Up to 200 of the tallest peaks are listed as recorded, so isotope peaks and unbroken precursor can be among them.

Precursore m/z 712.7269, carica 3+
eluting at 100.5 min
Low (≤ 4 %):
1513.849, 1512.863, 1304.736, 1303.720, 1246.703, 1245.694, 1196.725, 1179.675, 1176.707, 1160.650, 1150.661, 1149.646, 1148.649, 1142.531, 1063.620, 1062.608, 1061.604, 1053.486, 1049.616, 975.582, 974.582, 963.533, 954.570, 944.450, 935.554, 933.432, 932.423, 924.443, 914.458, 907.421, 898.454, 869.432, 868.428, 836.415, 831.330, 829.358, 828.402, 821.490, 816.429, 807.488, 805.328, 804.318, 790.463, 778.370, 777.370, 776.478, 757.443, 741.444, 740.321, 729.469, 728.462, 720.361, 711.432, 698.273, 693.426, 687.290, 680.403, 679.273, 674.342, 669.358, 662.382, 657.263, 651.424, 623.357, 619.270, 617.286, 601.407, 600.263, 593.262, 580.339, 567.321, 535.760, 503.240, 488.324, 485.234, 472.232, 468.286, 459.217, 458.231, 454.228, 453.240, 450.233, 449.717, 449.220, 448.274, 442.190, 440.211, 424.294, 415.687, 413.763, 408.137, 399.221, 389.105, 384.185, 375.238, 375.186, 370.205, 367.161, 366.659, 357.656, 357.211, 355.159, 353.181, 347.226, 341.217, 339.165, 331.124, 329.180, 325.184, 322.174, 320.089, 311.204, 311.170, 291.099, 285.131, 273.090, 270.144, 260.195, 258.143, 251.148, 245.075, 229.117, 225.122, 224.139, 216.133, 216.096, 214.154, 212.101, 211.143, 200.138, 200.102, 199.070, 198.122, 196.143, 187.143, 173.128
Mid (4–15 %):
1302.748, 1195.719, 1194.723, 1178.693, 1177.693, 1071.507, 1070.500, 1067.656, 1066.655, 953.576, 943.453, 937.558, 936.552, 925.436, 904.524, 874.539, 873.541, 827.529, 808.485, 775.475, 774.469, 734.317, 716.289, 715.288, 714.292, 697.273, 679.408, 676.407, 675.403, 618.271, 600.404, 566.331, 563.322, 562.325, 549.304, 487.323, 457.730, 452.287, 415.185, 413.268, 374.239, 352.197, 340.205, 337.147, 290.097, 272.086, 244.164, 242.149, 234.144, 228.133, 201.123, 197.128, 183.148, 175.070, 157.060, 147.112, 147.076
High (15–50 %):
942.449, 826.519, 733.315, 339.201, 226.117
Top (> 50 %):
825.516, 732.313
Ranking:
1) DGTKTDNPIQLQPQLINLK [99%]
PTMs: none
Monoisotopic mass: 2135.1586 Da
Share of listed intensity explained: 62%
Bonds covered: 14 of 18
Source protein: Integrin beta (MEDL_31186, A0A8S3SKP9)
Residues: 125-143
Organism: Mytilus edulis
Residues whose order the peaks leave open: D1-T5
Fragment ions:
| m/z | ion |
|---|---|
| 147.112 | y(1)+ |
| 183.148 | internal-PI-CO |
| 198.122 | internal-QP-CO |
| 200.138 | internal-IN-CO |
| 211.143 | internal-PI |
| 212.101 | internal-NP |
| 214.154 | internal-IQ-CO |
| 226.117 | internal-QP |
| 228.133 | internal-IN |
| 242.149 | internal-IQ |
| 244.164 | y(4)++ |
| 260.195 | y(2)+ |
| 325.184 | internal-NPI |
| 331.124 | internal-TDN |
| 339.201 | internal-PIQ |
| 340.205 | internal-PIQ M+1 |
| 341.217 | internal-LIN |
| 357.211 | y(3)-NH3+ |
| 357.656 | b(7)-H2O++ |
| 366.659 | b(7)++ |
| 367.161 | b(7)++ M+1 |
| 370.205 | internal-QLQ |
| 374.239 | y(3)+ |
| 384.185 | b(4)-H2O+ |
| 415.185 | b(8)++ |
| 415.687 | b(8)++ M+1 |
| 440.211 | internal-DNPI |
| 452.287 | internal-PIQL |
| 459.217 | internal-KTDN |
| 485.234 | b(5)-H2O+ |
| 487.323 | y(4)+ |
| 488.324 | y(4)+ M+1 |
| 503.240 | b(5)+ |
| 535.760 | b(10)++ |
| 566.331 | internal-PQLIN |
| 580.339 | internal-PIQLQ |
| 600.263 | b(6)-H2O+ |
| 600.404 | y(5)+ |
| 601.407 | y(5)+ M+1 |
| 618.271 | b(6)+ |
| 619.270 | b(6)+ M+1 |
| 679.408 | internal-PQLINL |
| 715.288 | b(7)-NH3+ |
| 716.289 | b(7)-NH3+ M+1 |
| 728.462 | y(6)+ |
| 729.469 | y(6)+ M+1 |
| 732.313 | b(7)+ |
| 733.315 | b(7)+ M+1 |
| 734.317 | b(7)+ M+2 |
| 808.485 | y(7)-NH3+ |
| 816.429 | b(15)-H2O++ |
| 825.516 | y(7)+ |
| 826.519 | y(7)+ M+1 |
| 827.529 | y(7)+ M+2 |
| 829.358 | b(8)+ |
| 914.458 | a(9)+ |
| 924.443 | b(9)-H2O+ |
| 936.552 | y(8)-NH3+ |
| 937.558 | y(8)-NH3+ M+1 |
| 942.449 | b(9)+ |
| 943.453 | b(9)+ M+1 |
| 944.450 | b(9)+ M+2 |
| 953.576 | y(8)+ |
| 1053.486 | b(10)-NH3+ |
| 1066.655 | y(9)+ |
| 1067.656 | y(9)+ M+1 |
| 1070.500 | b(10)+ |
| 1071.507 | b(10)+ M+1 |
| 1177.693 | y(10)-NH3+ |
| 1178.693 | y(10)-NH3+ M+1 |
| 1194.723 | y(10)+ |
| 1195.719 | y(10)+ M+1 |
| 1196.725 | y(10)+ M+2 |

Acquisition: This sample is of Mytilus edulis origin. Sample details: material: digestive gland mitochondria; extract: phosphoprotein enrichment; treatment: hypoxia-reoxygenation (10 min anoxia, 15 min reoxygenation). Digestion enzyme: trypsin. The data come from Q Exactive.